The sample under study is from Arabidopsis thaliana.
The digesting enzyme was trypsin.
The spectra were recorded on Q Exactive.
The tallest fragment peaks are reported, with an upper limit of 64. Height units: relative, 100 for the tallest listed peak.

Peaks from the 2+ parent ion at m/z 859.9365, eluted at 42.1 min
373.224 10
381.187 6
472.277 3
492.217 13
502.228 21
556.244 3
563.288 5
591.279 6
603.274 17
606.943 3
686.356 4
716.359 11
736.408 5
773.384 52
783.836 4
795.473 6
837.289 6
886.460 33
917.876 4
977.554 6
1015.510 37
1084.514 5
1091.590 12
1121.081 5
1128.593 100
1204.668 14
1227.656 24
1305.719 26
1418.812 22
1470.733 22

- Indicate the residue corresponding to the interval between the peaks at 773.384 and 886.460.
  A residue mass of 113.084, that of leucine or isoleucine (L/I), matches the observed gap of 113.076.

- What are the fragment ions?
  502.228: y4
603.274: y5
716.359: y6
773.384: y7
886.460: y8
1015.510: y9
1128.593: y10
1227.656: y11
1470.733: y13
591.279: b5
686.356: b6-H2O
563.288: a5

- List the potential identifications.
  TFDQVLELGITPDDR - 99%
Probable second peptide in the scan: NWITINQLYTVPTR (2+), giving y9 1091.590, y10 1204.668, y11 1305.719, y12 1418.812